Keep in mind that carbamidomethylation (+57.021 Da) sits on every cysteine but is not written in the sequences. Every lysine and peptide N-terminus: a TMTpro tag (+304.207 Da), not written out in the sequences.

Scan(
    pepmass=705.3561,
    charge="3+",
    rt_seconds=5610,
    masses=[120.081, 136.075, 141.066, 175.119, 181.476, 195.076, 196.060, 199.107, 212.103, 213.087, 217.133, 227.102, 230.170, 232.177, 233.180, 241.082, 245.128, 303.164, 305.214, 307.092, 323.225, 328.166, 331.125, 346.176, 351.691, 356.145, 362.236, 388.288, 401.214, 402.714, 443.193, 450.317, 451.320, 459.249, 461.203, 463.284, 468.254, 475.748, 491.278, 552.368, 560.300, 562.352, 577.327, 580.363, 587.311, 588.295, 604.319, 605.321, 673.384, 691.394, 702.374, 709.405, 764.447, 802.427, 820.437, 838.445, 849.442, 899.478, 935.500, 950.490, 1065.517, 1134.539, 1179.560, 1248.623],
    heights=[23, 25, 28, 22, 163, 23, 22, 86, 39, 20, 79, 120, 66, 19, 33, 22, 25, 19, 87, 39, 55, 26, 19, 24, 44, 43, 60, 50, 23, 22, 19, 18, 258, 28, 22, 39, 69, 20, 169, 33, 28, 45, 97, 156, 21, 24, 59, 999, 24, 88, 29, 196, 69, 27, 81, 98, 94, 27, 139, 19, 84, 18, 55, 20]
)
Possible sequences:
- GENPFTDNPEEEK, confident, 99%
PTMs: only the fixed ones | Molecular formula: C79[13C]14H142N18[15N]4O33 | Monoisotopic mass: 2113.0461 Da | Matched intensity: 77% | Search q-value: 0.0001 | Stretches of unproven order: none
Interpreted peaks: 120.081 -> immonium F, 199.107 -> int. PE-CO, 212.103 -> int. NP, 217.133 -> int. PF-CO, 227.102 -> int. PE, 245.128 -> int. PF, 305.214 -> whole tag, 328.166 -> int. PFT-H2O, 331.125 -> int. TDN, 346.176 -> int. PFT, 356.145 -> int. PEE, 362.236 -> b1, 451.320 -> y1, 459.249 -> y5-H2O 2+, 461.203 -> int. PFTD, 463.284 -> a2, 468.254 -> y5 2+, 491.278 -> b2, 562.352 -> y2-H2O, 577.327 -> a3, 580.363 -> y2, 587.311 -> b3-H2O, 588.295 -> b3-NH3, 605.321 -> b3, 691.394 -> y3-H2O, 702.374 -> b4, 709.405 -> y3, 820.437 -> y4-H2O, 838.445 -> y4, 849.442 -> b5, 935.500 -> y5, 950.490 -> b6, 1065.517 -> b7, 1179.560 -> b8

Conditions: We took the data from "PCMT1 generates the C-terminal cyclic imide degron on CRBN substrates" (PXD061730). The study covers Homo sapiens and Mus musculus. Experimental condition: run type: fraction series; material: hippocampus; tmt channels: wild type and Crbn knockout mice (4 each); fraction: 7. The peptides result from digestion with trypsin. How were the spectra acquired? On Orbitrap Eclipse, using HCD.